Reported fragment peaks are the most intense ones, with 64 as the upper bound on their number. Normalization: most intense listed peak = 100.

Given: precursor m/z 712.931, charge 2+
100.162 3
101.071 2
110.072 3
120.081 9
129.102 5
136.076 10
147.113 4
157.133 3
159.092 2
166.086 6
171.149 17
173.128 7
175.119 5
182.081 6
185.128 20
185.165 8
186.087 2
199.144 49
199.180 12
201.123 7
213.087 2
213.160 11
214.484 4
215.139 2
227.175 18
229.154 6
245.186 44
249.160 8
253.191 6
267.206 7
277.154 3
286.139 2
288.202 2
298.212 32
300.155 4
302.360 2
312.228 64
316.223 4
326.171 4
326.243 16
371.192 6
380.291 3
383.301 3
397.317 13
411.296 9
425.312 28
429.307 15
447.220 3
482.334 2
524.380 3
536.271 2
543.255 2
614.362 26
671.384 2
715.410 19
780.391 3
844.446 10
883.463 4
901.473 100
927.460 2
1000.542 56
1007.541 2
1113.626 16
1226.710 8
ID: VVLLVGQ[+0.9840]TPAASLR - 99%
Modifications: deamidation on Q7; Elemental formula: C64H113N17O19; Monoisotopic mass: 1423.8399 Da; Backbone bonds with an ion: 9 of 13; Order not shown by the fragments: P9-S12
Annotation:
175.12: y1 +R
288.20: y2 +L
614.36: y6
715.41: y7 +T
844.45: y8 +Q[+0.9840]
901.47: y9 +G
1000.54: y10 +V
1113.63: y11 +L
1226.71: y12 +L
199.14: b2 +VV
312.23: b3 +L
425.31: b4 +L
524.38: b5 +V
883.46: y9-18
171.15: a2
397.32: a4
173.13: SL-28 internal
185.17: VL-28 internal
199.18: LL-28 internal
201.12: SL internal
213.16: VL internal
227.18: LL internal
286.14: VGQ[+0.9840] internal
326.24: VLL internal

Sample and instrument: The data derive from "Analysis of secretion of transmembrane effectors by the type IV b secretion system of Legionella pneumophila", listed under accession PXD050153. organism=Legionella pneumophila. Protein digestion was performed with trypsin. Acquisition: HCD on Q Exactive.